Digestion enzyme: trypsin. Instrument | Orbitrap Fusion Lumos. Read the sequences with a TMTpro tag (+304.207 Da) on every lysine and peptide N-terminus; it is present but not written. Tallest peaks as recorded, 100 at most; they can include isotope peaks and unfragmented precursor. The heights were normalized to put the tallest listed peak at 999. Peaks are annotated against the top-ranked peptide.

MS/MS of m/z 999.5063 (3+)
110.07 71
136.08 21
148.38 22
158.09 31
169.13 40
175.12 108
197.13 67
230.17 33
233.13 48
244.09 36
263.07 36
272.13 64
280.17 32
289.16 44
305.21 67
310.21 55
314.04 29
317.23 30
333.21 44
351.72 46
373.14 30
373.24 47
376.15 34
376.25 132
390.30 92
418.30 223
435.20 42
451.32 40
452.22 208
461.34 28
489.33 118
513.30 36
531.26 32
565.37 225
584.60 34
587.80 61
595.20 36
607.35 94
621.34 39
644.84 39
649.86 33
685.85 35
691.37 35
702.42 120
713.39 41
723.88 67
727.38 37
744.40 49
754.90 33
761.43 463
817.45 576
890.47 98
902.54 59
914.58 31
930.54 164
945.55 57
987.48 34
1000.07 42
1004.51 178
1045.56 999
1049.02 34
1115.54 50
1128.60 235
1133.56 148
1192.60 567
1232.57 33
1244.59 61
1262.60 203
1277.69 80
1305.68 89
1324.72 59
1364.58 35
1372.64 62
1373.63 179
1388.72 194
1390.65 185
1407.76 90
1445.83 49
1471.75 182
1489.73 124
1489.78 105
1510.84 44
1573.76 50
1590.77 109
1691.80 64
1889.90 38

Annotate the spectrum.
b6 at 1045.56, b4 at 817.45, b7 at 1192.60, y6 at 761.43, b7-CH4SO at 1128.60, b2 at 565.37, b1 at 418.30, y3 at 452.22, y10 at 1262.60, b9-H2O at 1388.72, y11 at 1390.65, y11-NH3 at 1373.63, y8 at 1004.51, b5 at 930.54, y9 at 1133.56, y12 at 1489.73, b3 at 702.42, y13 at 1590.77, y1 at 175.12, b10-H2O at 1489.78, y7 at 890.47, a1 at 390.30, b8 at 1305.68, a8 at 1277.69, immonium H at 110.07, whole tag at 305.21, PV internal at 197.13, y2-NH3 at 272.13, y11-H2O at 1372.64, b7-H2O^2 at 587.80, y10-H2O at 1244.59, a5 at 902.54, PVI internal at 310.21, y9-H2O at 1115.54, y6-NH3 at 744.40, b3^2 at 351.72, y2 at 289.16, y3-NH3 at 435.20, PV-CO internal at 169.13, EN internal at 244.09, DM(ox) internal at 263.07, y8-NH3 at 987.48, LDM(ox) internal at 376.15, y1-NH3 at 158.09, EEN internal at 373.14, immonium Y at 136.08

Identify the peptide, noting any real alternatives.
IFHDLDM(ox)LTTVQEENEPVIYNR
Est. probability: 0.99

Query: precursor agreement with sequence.
m/z calculated: 999.5047. Resulting error: +1.6 ppm.

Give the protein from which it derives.
Serine beta-lactamase-like protein LACTB, mitochondrial (Lactb, Q9EP89), residues 354 to 375.